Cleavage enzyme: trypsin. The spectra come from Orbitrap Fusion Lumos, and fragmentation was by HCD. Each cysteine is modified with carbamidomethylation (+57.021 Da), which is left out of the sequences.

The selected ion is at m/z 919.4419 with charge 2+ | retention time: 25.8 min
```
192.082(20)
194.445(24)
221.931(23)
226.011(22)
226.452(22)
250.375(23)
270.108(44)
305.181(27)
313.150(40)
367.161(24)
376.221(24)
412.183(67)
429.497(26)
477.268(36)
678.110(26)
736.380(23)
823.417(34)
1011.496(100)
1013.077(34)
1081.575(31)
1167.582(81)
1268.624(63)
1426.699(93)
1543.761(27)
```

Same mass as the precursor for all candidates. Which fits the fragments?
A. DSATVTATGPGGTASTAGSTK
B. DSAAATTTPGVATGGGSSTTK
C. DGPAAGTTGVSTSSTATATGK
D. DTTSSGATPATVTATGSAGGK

(C)
Ion types: b and y; matched: 1 for A, 0 for B, 11 for C and 0 for D.

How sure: 0.99
Peak annotations:
- 270.108: b3
- 305.181: y3
- 376.221: y4
- 412.183: b5
- 477.268: y5
- 736.380: y8
- 823.417: y9
- 1011.496: y11
- 1167.582: y13
- 1268.624: y14
- 1426.699: y16